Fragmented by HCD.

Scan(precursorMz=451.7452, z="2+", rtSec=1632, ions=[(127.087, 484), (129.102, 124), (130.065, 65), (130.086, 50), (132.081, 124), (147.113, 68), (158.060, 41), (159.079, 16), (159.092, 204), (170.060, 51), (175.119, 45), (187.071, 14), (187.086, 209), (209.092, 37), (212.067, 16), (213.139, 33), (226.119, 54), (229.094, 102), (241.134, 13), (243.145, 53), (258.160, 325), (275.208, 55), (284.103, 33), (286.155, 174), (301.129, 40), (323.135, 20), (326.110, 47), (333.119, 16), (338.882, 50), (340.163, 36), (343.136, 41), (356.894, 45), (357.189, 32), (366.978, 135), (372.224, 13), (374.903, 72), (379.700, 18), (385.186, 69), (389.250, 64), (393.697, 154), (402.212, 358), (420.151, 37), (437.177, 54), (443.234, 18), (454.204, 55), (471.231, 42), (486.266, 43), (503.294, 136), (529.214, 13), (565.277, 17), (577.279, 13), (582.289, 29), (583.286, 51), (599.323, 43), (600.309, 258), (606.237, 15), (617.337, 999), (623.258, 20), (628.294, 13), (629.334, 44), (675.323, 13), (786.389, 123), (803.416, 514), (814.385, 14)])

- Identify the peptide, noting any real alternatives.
  #1 VWNNNKK [0.99]

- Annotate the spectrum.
  129.102 (y1-H2O) | 130.086 (y1-NH3) | 147.113 (y1) | 159.092 (imm(W)) | 229.094 (int. NN) | 243.145 (int. NK) | 258.160 (a2) | 275.208 (y2) | 286.155 (b2) | 301.129 (int. WN) | 343.136 (int. NNN) | 357.189 (int. NNK) | 372.224 (y3-NH3) | 389.250 (y3) | 393.697 (y6-NH3++) | 402.212 (y6++) | 443.234 (p-NH3++) | 471.231 (int. NNNK) | 486.266 (y4-NH3) | 503.294 (y4) | 529.214 (int. WNNN) | 600.309 (y5-NH3) | 617.337 (y5) | 786.389 (y6-NH3) | 803.416 (y6)